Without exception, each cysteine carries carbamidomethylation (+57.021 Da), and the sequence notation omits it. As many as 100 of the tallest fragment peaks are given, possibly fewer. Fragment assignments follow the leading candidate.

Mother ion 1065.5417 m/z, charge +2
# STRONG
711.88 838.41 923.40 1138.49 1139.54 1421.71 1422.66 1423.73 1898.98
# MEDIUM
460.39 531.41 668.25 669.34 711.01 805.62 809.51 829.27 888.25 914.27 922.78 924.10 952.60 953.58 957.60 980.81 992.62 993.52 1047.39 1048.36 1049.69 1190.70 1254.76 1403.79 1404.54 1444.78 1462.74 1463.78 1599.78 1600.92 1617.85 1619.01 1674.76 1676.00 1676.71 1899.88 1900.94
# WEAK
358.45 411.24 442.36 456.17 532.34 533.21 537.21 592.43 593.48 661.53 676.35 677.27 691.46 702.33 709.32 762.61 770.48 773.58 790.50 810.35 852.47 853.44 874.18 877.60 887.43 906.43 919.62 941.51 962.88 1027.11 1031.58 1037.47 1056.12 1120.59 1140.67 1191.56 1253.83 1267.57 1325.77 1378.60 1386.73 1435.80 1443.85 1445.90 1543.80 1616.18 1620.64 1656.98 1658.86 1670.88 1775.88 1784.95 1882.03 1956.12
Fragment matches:
  1421.71 y13
  1422.66 y13 isotope
  838.41 y16++
  1138.49 y10
  923.40 y18++
  1898.98 b19
  1139.54 y10 isotope
  1674.76 y16
  668.25 y6
  952.60 y8
  805.62 y7
  1899.88 b19 isotope
  1463.78 b15 isotope
  1462.74 b15
  1617.85 y15
  1600.92 y15-NH3
  531.41 y5
  953.58 y8 isotope
  1619.01 y15 isotope
  669.34 y6 isotope
  914.27 y18-H2O++
  809.51 y15++
  1404.54 y13-NH3
  1599.78 b16
  980.81 y19++
  1403.79 y13-H2O
  1444.78 b15-H2O
  992.62 b11
  460.39 y4
  709.32 b8
  1656.98 y16-H2O
  1445.90 b15-H2O isotope
  877.60 b10
  1670.88 b17
  532.34 y5 isotope
  887.43 y17++
  691.46 b8-H2O
  1120.59 y10-H2O
  1956.12 b20
  1882.03 b19-NH3
  1325.77 b14
  456.17 b5
  442.36 y4-H2O
  592.43 b7-H2O
Candidate peptides:
1) GIDAVGPVPADSVFHHALN[Deamidated]GR 95%
Mods: deamidation on N19
Elemental formula: C94H144N28O29
Theoretical neutral mass: 2129.0654 Da
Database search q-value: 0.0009
Protein's organism: Thermaerobacillus caldiproteolyticus
Neutral mass: 2129.069 Da

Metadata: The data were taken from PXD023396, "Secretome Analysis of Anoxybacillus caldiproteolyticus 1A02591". The sample comes from Thermaerobacillus caldiproteolyticus. Sample details: strain: 1A02591; material: culture supernatant (secretome); medium: casein medium (0.3% casein, 0.2% yeast extract, artificial seawater, pH 7.5); time: 12 h growth at 55°C; extract: TCA/acetone precipitated proteins, trypsin digest; genome: JAEILW000000000. The digesting enzyme was trypsin. Instrument used: LTQ Orbitrap Elite. Fragmentation used: CID. Fragment m/z values are accurate only to about 0.5.